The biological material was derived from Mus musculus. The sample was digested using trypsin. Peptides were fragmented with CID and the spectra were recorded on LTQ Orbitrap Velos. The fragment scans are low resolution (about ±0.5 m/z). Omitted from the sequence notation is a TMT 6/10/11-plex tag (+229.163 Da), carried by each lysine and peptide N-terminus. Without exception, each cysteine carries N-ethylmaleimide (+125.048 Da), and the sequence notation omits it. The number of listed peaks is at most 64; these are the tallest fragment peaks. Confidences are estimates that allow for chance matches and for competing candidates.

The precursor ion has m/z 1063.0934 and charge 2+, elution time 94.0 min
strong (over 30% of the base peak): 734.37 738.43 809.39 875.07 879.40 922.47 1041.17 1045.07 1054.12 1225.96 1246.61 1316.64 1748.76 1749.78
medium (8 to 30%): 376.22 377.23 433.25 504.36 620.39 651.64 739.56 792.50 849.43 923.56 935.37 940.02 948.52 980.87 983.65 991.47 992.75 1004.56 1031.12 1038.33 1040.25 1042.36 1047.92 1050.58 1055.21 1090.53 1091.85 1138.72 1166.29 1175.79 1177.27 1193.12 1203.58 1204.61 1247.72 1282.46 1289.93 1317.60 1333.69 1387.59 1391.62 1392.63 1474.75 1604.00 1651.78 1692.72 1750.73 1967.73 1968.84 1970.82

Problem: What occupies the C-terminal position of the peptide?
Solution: Lysine [K].

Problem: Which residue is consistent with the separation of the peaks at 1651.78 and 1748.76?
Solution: That is a gap of 96.98, so it matches proline (P) (residue mass 97.05).

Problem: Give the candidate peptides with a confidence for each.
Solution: FPSGSSSPNILASFAGK
Match probability: 0.99
Also possible: none

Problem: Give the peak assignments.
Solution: 1748.76 [y(16)+], 1246.61 [y(10)+], 1054.12 [prec-H2O++], 875.07 [y(16)++], 922.47 [y(7)+], 809.39 [y(6)+], 879.40 [b(7)+], 1316.64 [b(11)+], 738.43 [y(5)+], 1203.58 [b(10)+], 1692.72 [b(15)+], 1387.59 [b(12)+], 377.23 [b(1)+], 1333.69 [y(11)+], 433.25 [y(2)+], 376.22 [y(1)+], 1090.53 [b(9)+], 1247.72 [y(10)+ M+1], 504.36 [y(3)+], 792.50 [b(6)+ or y(6)-NH3+], 1317.60 [b(11)+ M+1], 1474.75 [b(13)+], 923.56 [y(7)+ M+1], 739.56 [y(5)+ M+1], 1651.78 [y(15)+], 1204.61 [b(10)+ M+1]

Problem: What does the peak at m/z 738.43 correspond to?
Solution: The peak at m/z 738.43 is assigned to y(5)+, which represents the last 5 residues (SFAGK), charge 1+.

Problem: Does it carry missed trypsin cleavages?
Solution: None.

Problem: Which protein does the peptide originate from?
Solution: Coiled-coil domain-containing protein 80 (Ccdc80, Q8R2G6), residues 132 to 148.

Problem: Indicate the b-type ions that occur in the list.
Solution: b1, b7, b9, b10, b11, b12, b13 and b15.